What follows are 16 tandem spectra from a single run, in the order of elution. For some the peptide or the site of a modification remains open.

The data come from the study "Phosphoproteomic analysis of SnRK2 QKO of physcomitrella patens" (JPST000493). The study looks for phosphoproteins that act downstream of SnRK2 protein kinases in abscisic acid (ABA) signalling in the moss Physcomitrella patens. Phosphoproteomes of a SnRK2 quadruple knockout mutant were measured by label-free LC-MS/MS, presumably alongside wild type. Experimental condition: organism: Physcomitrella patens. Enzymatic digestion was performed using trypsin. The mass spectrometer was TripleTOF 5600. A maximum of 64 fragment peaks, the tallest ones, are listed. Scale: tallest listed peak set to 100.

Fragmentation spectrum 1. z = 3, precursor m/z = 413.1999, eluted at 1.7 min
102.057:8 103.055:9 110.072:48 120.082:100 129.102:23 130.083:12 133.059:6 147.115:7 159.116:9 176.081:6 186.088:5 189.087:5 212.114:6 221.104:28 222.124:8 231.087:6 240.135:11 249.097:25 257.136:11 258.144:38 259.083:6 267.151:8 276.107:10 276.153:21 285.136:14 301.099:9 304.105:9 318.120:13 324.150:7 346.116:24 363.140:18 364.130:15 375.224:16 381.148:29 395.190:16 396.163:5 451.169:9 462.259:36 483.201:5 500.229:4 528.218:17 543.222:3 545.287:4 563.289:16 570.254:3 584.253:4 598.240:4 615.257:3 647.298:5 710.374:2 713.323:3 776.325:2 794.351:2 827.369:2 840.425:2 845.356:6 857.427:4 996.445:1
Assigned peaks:
  110.072 imm(H)
  120.082 imm(F)
  129.102 y1-H2O
  147.115 y1
  189.087 internal TS
  257.136 internal HF-CO
  258.144 y2-H2O
  276.153 y2
  285.136 internal HF
  363.140 b3-H2O
  364.130 b3-NH3
  375.224 y3
  381.148 b3
  462.259 y4
  528.218 b4
  545.287 y5-H2O
  710.374 y6
  776.325 b6
  840.425 y7-NH3
  845.356 b7-H2O
  857.427 y7
Call: DQHFFTSVEK, almost certain
Precursor mass error: +0.3 ppm
Share of listed intensity explained: 58%

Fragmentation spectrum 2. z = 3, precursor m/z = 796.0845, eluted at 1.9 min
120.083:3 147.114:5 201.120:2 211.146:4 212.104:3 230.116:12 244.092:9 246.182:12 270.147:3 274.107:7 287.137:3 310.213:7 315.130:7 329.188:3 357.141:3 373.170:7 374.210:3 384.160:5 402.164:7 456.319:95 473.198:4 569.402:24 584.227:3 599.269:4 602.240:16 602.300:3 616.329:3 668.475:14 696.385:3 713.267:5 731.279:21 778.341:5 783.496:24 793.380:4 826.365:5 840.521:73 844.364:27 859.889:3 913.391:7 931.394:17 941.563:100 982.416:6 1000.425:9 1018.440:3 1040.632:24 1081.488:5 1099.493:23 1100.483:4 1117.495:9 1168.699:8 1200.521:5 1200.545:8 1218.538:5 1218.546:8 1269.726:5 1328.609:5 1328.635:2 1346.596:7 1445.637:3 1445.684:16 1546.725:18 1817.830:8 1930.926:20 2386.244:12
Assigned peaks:
  147.114 y1
  244.092 b3
  246.182 y2
  310.213 internal VLP
  315.130 b4
  373.170 internal VTGD
  402.164 b5
  456.319 y4
  473.198 b6
  569.402 y5
  584.227 b7-H2O
  602.240 b7
  668.475 y6
  713.267 b8-H2O
  731.279 b8
  783.496 y7
  826.365 b9-H2O
  840.521 y8
  844.364 b9
  913.391 b10-H2O
  931.394 b10
  941.563 y9
  1000.425 b11-H2O
  1018.440 b11
  1040.632 y10
  1099.493 b12-H2O
  1117.495 b12
  1168.699 y11
  1200.545 b13-H2O
  1218.546 b13
  1269.726 y12
  1328.609 b14-H2O
  1346.596 b14
  1445.684 b15
  1546.725 b16
  1817.830 b19
  1930.926 b20
  2386.244 prec
Call: AGDASAEELSSVTQVTGDVLPIVK, almost certain
Precursor mass error: +1.7 ppm
Share of listed intensity explained: 86%

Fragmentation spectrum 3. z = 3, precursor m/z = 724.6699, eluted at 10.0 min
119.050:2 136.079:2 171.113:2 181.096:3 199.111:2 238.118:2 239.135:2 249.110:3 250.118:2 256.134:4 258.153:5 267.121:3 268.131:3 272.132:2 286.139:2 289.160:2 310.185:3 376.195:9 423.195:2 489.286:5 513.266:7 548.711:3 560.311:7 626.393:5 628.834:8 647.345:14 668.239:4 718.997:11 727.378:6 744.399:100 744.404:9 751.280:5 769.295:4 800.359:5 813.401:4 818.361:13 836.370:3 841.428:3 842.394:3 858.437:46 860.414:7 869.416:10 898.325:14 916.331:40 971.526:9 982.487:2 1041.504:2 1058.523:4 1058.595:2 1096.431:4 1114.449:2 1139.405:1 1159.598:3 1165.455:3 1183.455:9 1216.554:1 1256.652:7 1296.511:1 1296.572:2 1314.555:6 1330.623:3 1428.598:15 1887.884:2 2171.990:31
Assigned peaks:
  258.153 b2
  268.131 internal PTS-H2O
  272.132 y2-NH3
  286.139 internal PTS
  289.160 y2
  376.195 y3
  489.286 y4
  513.266 internal PTSLN
  548.711 b10-H2O++
  560.311 y5
  628.834 y12++
  647.345 y6
  668.239 b6-H2O
  718.997 prec-NH3+++
  727.378 y7-NH3
  744.399 y7
  769.295 b7-H2O
  818.361 b8-H3PO4
  841.428 y8-NH3
  858.437 y8
  898.325 b8-H2O
  916.331 b8
  971.526 y9
  1096.431 b10-H2O
  1114.449 b10
  1159.598 y11
  1183.455 b11-H2O
  1256.652 y12
  1296.572 b12-H2O
  1314.555 b12
  1330.623 b13-H3PO4
  1428.598 b13
  2171.990 prec
Call: TRSS[Phospho]SSTEPTSLNPSALSNR, less likely or TRS[Phospho]SSSTEPTSLNPSALSNR, less likely or TRSSS[Phospho]STEPTSLNPSALSNR, less likely or TRSSSS[Phospho]TEPTSLNPSALSNR, less likely
The peaks do not settle the modification site.

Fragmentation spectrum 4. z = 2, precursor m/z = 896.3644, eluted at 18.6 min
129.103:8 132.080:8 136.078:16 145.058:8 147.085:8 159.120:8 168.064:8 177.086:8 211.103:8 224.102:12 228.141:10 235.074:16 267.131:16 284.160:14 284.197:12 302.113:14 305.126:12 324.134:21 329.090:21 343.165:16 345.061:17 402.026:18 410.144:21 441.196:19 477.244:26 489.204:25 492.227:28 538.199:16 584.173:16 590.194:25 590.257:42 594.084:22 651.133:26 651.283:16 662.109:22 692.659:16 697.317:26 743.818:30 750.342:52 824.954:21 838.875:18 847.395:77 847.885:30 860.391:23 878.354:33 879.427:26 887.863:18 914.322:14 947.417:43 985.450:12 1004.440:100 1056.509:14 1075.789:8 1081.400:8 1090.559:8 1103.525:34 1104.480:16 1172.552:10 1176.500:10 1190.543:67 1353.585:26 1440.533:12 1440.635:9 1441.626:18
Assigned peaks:
  136.078 imm(Y)
  477.244 y5
  584.173 b5-H2O
  697.317 y7
  860.391 y8
  887.863 prec-NH3++
  914.322 b9-H2O
  947.417 y9
  1004.440 y10
  1103.525 y11
  1172.552 y12-H2O
  1190.543 y12
  1353.585 y13
  1440.635 y14
Call: S[Phospho]PSSYSVGSYGYSAGSR, highly likely
Precursor mass error: -0.3 ppm
Share of listed intensity explained: 31%

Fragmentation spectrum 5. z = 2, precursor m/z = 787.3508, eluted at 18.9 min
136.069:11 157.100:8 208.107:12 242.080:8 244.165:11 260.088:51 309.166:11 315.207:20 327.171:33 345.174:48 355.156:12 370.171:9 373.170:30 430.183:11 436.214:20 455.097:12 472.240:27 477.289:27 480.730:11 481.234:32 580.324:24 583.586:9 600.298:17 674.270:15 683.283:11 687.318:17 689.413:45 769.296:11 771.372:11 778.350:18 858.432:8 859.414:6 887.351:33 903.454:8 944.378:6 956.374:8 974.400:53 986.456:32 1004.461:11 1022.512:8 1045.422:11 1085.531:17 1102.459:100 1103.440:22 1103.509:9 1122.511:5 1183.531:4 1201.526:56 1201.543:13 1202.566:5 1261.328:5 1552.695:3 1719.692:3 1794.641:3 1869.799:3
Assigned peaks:
  242.080 b3-H2O
  260.088 b3
  315.207 y3
  355.156 b4-H2O
  373.170 b4
  472.240 b5
  600.298 b7
  683.283 y7
  687.318 b8
  778.350 prec-H2O++
  887.351 y9
  956.374 y10-H2O
  974.400 y10
  1004.461 y12-H3PO4
  1045.422 y11
  1102.459 y12
  1183.531 y13-H2O
  1201.526 y13
Call: SDGIVGASGFGGSS[Phospho]PAK, more likely than not or SDGIVGASGFGGS[Phospho]SPAK, less likely
The peaks do not settle the modification site.

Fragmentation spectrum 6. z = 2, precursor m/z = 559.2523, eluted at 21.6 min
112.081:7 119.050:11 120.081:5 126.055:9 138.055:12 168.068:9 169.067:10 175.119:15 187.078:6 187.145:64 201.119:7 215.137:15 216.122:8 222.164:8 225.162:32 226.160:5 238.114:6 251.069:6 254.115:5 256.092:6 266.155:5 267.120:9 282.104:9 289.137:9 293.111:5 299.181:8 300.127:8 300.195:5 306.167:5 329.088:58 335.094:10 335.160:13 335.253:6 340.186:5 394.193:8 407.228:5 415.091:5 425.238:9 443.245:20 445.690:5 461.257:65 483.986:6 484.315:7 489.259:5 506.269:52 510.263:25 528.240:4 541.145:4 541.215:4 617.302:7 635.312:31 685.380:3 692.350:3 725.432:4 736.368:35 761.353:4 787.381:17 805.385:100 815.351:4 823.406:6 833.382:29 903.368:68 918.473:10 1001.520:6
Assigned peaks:
  175.119 y1
  187.145 a2
  215.137 b2
  289.137 y2-NH3
  506.269 y4
  510.263 prec-H3PO4++
  617.302 y5-H2O
  635.312 y5
  736.368 y6
  805.385 y7-H3PO4
  903.368 y7
  918.473 y8-H3PO4
Call: TLS[Phospho]TESLMR, almost certain
Precursor mass error: +1.3 ppm
Share of listed intensity explained: 45%

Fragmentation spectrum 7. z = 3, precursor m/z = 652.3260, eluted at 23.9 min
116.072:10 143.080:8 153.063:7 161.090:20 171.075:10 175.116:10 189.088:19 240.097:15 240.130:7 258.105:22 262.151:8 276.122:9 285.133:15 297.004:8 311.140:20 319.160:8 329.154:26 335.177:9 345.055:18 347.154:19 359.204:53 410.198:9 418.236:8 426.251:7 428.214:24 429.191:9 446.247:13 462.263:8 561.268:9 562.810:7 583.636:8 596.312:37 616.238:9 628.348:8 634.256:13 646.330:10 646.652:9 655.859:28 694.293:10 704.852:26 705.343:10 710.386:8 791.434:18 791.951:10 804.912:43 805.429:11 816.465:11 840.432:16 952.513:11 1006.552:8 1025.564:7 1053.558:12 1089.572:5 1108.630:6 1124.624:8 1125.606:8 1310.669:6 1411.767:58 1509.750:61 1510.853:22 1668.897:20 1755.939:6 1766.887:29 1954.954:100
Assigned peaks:
  161.090 a2
  171.075 b2-H2O
  175.116 y1
  189.088 b2
  258.105 b3-H2O
  262.151 y2
  276.122 b3
  319.160 a4
  347.154 b4
  359.204 y3
  428.214 b5-H2O
  561.268 y10++
  562.810 y11-H3PO4++
  596.312 y6-H3PO4
  646.330 prec-H2O+++
  646.652 prec-NH3+++
  655.859 y13-H3PO4++
  694.293 y6
  704.852 y13++
  791.434 y16-H3PO4++
  804.912 y15++
  840.432 y16++
  1124.624 y11-H3PO4
  1411.767 b15-H2O
  1509.750 y14
  1510.853 y15-H3PO4
  1668.897 y17-H3PO4
  1755.939 y18-H3PO4
  1766.887 y17
  1954.954 prec
Call: TSSAVTSVTASLRPAS[Phospho]PSR, almost certain
Precursor mass error: +2.1 ppm
Share of listed intensity explained: 67%

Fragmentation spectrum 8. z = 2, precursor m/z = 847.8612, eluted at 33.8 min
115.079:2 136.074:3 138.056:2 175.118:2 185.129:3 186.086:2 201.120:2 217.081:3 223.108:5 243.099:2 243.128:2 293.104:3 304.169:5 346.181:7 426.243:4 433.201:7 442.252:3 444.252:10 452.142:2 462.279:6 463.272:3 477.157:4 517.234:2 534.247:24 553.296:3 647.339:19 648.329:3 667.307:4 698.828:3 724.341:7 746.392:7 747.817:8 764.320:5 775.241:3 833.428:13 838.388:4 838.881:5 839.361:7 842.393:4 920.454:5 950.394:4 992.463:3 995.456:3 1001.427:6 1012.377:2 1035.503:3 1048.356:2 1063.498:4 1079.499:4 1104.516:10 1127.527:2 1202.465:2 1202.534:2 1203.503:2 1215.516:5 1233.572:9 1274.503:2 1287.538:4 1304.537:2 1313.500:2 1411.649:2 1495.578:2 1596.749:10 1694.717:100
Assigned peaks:
  136.074 imm(Y)
  175.118 y1
  201.120 b2
  346.181 b3-H2O
  433.201 y3
  517.234 y4-NH3
  534.247 y4
  647.339 y5
  698.828 y12-H3PO4++
  746.392 y6
  747.817 y12++
  764.320 b7-H3PO4
  775.241 b6
  833.428 y7
  839.361 prec-NH3++
  920.454 y8
  950.394 b9-H3PO4
  1035.503 y9
  1063.498 b10-H3PO4
  1104.516 y10-H3PO4
  1202.465 y10
  1233.572 y11-H3PO4
  1313.500 y11-H2O
Call: LSYES[Phospho]DSSVITEER, almost certain
Precursor mass error: -0.3 ppm
Share of listed intensity explained: 38%

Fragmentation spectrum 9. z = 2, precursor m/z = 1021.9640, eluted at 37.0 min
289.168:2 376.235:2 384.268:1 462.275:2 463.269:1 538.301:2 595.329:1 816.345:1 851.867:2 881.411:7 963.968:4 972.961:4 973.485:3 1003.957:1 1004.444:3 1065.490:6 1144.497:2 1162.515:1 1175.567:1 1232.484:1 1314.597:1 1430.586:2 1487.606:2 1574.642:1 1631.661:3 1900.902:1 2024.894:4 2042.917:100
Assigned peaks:
  289.168 y3
  538.301 b7-H2O
  595.329 b8-H2O
  816.345 y17++
  851.867 y18++
  881.411 y9
  972.961 prec-H3PO4++
  1065.490 y11
  1144.497 b13-H2O
  1162.515 b13
  1232.484 y12
  1430.586 y14
  1487.606 y15
  1574.642 y16
  1631.661 y17
  2042.917 prec
Call: GLGLAGSGPTS[Phospho]PSPSSSSFGGR, highly likely
Precursor mass error: +1.4 ppm
Share of listed intensity explained: 85%

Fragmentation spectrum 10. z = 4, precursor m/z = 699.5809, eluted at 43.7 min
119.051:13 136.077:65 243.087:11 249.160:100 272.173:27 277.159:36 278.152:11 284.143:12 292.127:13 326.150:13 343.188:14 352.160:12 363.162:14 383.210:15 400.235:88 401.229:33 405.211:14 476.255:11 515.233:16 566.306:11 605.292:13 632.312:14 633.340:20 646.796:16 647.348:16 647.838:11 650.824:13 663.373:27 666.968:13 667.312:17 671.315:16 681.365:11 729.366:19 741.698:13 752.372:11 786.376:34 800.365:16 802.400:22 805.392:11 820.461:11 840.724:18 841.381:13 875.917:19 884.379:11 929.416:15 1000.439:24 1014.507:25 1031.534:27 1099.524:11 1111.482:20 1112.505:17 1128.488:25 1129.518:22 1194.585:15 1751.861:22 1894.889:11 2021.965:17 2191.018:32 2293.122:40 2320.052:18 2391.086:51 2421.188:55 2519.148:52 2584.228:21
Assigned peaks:
  136.077 imm(Y)
  249.160 a2
  277.159 b2
  343.188 internal WR
  383.210 y4-NH3
  400.235 y4
  405.211 b3
  476.255 b4
  566.306 y6-H3PO4
  605.292 b5
  646.796 y11++
  647.348 y12-H3PO4++
  671.315 y23++++
  752.372 b13++
  875.917 y17-H3PO4++
  1031.534 y10-H3PO4
  1112.505 y10-NH3
  1129.518 y10
  1194.585 y11-H3PO4
  2191.018 y19
  2293.122 y21-H3PO4
  2320.052 y20
  2391.086 y21
  2421.188 y22-H3PO4
  2519.148 y22
  2584.228 y23-H3PO4
Call: LYQAEWRPASSDVYPDRPPS[Phospho]PGAR, highly likely
Precursor mass error: +2.9 ppm
Share of listed intensity explained: 55%

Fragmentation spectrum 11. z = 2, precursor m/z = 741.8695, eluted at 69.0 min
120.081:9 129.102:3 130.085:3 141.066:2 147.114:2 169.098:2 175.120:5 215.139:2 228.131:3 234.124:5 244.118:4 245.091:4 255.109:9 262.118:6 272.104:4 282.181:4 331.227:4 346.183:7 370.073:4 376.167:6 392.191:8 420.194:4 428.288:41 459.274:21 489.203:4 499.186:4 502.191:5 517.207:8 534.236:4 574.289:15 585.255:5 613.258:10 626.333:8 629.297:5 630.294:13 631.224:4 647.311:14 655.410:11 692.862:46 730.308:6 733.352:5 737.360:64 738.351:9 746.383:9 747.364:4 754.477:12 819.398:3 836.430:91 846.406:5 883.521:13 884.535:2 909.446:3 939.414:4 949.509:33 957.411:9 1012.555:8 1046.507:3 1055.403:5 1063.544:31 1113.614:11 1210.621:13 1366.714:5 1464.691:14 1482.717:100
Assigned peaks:
  120.081 imm(F)
  141.066 b2-H2O
  175.120 y1
  234.124 internal NF-CO
  255.109 b3-H2O
  262.118 internal NF
  346.183 y3
  392.191 a4
  420.194 b4
  459.274 y4
  517.207 b5-NH3
  534.236 b5
  574.289 y5
  629.297 b6-H2O
  630.294 b6-NH3
  647.311 b6
  733.352 prec-NH3++
  737.360 y6
  746.383 b7
  819.398 y7-NH3
  836.430 y7
  909.446 b8
  949.509 y8
  1046.507 y9-NH3
  1063.544 y9
  1210.621 y10
Call: GTNFNIVYDINGR, almost certain
Precursor mass error: -1.2 ppm
Share of listed intensity explained: 50%

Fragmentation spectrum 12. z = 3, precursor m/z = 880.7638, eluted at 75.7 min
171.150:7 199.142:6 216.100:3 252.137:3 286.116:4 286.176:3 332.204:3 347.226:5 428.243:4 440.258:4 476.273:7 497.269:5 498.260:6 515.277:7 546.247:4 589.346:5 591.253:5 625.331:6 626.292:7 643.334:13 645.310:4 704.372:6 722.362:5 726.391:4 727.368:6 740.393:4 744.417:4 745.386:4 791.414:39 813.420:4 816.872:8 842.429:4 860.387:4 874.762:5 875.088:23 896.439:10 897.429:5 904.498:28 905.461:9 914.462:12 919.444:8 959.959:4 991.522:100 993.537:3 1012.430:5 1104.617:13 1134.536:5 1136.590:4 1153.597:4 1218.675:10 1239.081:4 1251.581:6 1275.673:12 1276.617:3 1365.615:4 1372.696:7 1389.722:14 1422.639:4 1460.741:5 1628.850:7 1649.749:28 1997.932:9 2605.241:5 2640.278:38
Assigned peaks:
  171.150 a2
  199.142 b2
  286.116 internal NGN
  286.176 b3
  347.226 y3
  476.273 y4
  497.269 b5-H2O
  498.260 b5-NH3
  515.277 b5
  589.346 y5
  625.331 b6-H2O
  643.334 b6
  704.372 y6
  722.362 y14-NH3++
  726.391 b7-H2O
  727.368 b7-NH3
  791.414 y7
  813.420 b8-H3PO4
  874.762 prec-H2O+++
  875.088 prec-NH3+++
  904.498 y8
  914.462 b9-H3PO4
  991.522 y9
  1012.430 b9
  1104.617 y10
  1153.597 b12-H3PO4
  1218.675 y11
  1251.581 b12
  1275.673 y12
  1365.615 b13
  1372.696 y13-NH3
  1389.722 y13
  1422.639 b14
  1460.741 y14
  1628.850 y16
  1649.749 b16
  1997.932 y19
  2640.278 prec
Call: VVSQTQTS[Phospho]TPAANGNISLSDLETVK, about even or VVSQTQTST[Phospho]PAANGNISLSDLETVK, about even or VVSQTQT[Phospho]STPAANGNISLSDLETVK, less likely
The peaks do not settle the modification site.

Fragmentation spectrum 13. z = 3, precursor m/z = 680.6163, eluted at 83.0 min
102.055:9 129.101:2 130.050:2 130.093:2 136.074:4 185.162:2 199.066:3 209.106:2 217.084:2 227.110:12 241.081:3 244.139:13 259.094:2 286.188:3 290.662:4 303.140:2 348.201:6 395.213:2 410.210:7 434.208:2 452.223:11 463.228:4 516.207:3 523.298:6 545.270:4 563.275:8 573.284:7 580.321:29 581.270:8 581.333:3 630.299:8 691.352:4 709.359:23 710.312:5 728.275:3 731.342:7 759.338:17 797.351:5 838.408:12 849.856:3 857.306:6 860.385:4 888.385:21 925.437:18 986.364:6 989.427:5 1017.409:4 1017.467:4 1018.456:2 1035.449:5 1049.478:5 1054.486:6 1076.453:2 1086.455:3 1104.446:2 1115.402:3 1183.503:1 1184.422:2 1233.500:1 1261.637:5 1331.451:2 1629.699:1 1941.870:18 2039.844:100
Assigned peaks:
  102.055 imm(E)
  129.101 y1-H2O
  136.074 imm(Y)
  217.084 internal ES
  227.110 b2-NH3
  241.081 internal EE-H2O
  244.139 b2
  259.094 internal EE
  286.188 y2-NH3
  290.662 y5++
  410.210 b4-H3PO4
  463.228 y8++
  523.298 y4
  573.284 b5-H3PO4
  580.321 y5
  630.299 b6-H3PO4
  691.352 y6-H2O
  709.359 y6
  728.275 b6
  759.338 b7-H3PO4
  838.408 y7
  849.856 y15-H3PO4++
  857.306 b7
  888.385 b8-H3PO4
  925.437 y8
  986.364 b8
  1017.409 b9-H3PO4
  1054.486 y9
  1104.446 b10-H3PO4
  1115.402 b9
  1183.503 y10
  1184.422 b10-H2O
  1233.500 b11-H3PO4
  2039.844 prec
Call: SRPS[Phospho]YGEEESEEGGYRK, almost certain
Precursor mass error: +0.1 ppm
Share of listed intensity explained: 72%

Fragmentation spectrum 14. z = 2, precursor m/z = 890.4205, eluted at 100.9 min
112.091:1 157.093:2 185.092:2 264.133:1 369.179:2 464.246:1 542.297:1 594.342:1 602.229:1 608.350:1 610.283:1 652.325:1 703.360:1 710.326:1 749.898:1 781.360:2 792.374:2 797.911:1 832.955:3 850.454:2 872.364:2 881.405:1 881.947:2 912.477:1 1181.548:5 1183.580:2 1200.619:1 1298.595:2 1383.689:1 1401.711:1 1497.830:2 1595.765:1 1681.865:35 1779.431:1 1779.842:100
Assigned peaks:
  185.092 b2
  264.133 b3-H2O
  369.179 b4
  1200.619 y11-H3PO4
  1298.595 y11
  1595.765 y14
  1779.842 prec
Call: SPPSIVNESSGQVS[Phospho]RR, more likely than not or SPPSIVNESS[Phospho]GQVSRR, less likely or SPPSIVNES[Phospho]SGQVSRR, less likely
The peaks do not settle the modification site.

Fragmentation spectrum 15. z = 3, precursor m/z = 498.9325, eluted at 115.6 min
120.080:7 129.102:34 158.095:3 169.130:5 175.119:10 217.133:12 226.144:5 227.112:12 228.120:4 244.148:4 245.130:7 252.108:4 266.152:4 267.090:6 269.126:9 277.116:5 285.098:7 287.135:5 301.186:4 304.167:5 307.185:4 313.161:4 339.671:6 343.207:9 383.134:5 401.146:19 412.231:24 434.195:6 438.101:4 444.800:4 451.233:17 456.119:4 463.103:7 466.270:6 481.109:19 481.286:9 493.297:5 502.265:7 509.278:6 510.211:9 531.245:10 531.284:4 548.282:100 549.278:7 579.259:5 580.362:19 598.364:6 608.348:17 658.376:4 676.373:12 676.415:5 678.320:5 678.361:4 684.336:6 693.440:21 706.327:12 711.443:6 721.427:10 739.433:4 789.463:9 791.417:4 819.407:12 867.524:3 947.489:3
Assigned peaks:
  120.080 imm(F)
  158.095 y1-NH3
  175.119 y1
  217.133 internal PF-CO
  245.130 internal PF
  277.116 internal FE
  287.135 y2-NH3
  304.167 y2
  343.207 b3
  412.231 b4-H3PO4
  434.195 y3-NH3
  451.233 y3
  466.270 prec-H3PO4+++
  493.297 y8++
  502.265 internal KPFE
  509.278 b5-H3PO4
  510.211 b4
  548.282 y4
  608.348 b6-H3PO4
  658.376 y5-H2O
  676.373 y5
  706.327 b6
  721.427 b7-H3PO4
  789.463 y6
  791.417 a7
  819.407 b7
  947.489 b8
Call: VSRS[Phospho]PVIKPFER, highly likely
Precursor mass error: +0.1 ppm
Share of listed intensity explained: 53%

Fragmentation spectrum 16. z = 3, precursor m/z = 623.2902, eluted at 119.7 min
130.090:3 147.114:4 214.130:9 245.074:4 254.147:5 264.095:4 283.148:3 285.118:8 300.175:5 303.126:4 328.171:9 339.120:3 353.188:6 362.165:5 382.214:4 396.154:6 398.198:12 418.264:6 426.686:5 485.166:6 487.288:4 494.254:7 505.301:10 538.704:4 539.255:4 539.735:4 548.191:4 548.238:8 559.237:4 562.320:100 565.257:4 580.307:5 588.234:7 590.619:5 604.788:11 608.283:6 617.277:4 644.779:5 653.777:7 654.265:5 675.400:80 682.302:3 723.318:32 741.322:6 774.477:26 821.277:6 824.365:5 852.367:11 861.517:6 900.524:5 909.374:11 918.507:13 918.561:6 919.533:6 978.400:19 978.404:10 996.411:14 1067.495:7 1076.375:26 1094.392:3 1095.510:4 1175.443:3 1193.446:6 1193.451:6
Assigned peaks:
  147.114 y1
  214.130 b2
  300.175 a3
  328.171 b3
  362.165 b8-H3PO4++
  418.264 y4
  426.686 b9-H3PO4++
  487.288 y5-H2O
  494.254 b5-H3PO4
  505.301 y5
  538.704 b11-H2O++
  548.238 b12-H3PO4++
  562.320 y6
  588.234 b12-H2O++
  590.619 prec-H3PO4+++
  604.788 b13-H3PO4++
  608.283 b7-H3PO4
  617.277 prec-H2O+++
  644.779 b13-H2O++
  653.777 b13++
  675.400 y7
  723.318 b8-H3PO4
  774.477 y8
  852.367 b9-H3PO4
  861.517 y9
  900.524 y10-H2O
  909.374 b10-H3PO4
  918.507 y10
  996.411 b11-H3PO4
  1076.375 b11-H2O
  1094.392 b11
  1175.443 b12-H2O
  1193.451 b12
Call: GRNPS[Phospho]GGDEGSVLGSGTLK, almost certain
Precursor mass error: +0.8 ppm
Share of listed intensity explained: 72%